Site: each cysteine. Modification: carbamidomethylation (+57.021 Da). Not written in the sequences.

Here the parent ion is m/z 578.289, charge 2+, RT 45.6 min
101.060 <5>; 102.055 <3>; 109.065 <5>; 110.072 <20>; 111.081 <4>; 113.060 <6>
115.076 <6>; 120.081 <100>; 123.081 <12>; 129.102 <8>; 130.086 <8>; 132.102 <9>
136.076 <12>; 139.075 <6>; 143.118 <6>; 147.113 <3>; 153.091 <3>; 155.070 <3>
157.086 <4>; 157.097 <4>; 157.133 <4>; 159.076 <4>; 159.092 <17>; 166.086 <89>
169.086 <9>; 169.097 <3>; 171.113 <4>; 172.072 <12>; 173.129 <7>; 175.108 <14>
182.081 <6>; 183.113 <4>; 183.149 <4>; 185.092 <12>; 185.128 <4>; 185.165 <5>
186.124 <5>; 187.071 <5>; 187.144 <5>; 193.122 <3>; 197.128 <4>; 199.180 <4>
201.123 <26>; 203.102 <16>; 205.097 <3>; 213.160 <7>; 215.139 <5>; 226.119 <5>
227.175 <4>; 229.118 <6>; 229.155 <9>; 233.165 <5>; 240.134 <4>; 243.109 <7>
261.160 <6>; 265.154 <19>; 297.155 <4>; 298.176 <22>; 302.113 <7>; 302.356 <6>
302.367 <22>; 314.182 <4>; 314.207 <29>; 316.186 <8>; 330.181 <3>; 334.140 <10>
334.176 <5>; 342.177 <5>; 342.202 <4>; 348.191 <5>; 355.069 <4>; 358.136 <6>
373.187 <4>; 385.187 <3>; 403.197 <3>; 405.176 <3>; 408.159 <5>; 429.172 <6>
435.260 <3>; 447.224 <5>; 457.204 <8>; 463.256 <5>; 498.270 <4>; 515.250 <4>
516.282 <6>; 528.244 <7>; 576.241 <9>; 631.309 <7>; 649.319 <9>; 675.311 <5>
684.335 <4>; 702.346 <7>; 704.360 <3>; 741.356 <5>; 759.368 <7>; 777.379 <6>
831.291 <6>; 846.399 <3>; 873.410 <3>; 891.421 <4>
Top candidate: TTIFADAGNVF [secure, 99%]
Share of listed intensity explained: 44%; Cleavages seen: 7 of 10; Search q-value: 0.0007; Specificity: one end was not made by the enzyme
Fragment annotation: 120.081 = Imm-F | 166.086 = y1 | 175.108 = a2 | 185.092 = b2-H2O | 203.102 = b2 | 243.109 = int(AGN) | 265.154 = y2 | 298.176 = b3-H2O | 316.186 = b3 | 334.140 = int(FAD) | 342.177 = int(AGNV) | 358.136 = int(DAGN) | 405.176 = int(FADA) | 435.260 = a4 | 447.224 = int(IFAD) | 463.256 = b4 | 516.282 = b5-H2O | 631.309 = b6-H2O | 649.319 = b6 | 675.311 = y7-H2O | 702.346 = b7-H2O | 759.368 = b8-H2O | 777.379 = b8 | 873.410 = b9-H2O | 891.421 = b9

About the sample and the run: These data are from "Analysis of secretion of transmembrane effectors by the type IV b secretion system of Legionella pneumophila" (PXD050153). Species: Legionella pneumophila. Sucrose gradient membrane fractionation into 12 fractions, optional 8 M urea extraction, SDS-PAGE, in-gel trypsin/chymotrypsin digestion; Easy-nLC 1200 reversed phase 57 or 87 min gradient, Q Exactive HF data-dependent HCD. Protease for the digest: trypsin. Spectra were acquired by HCD fragmentation.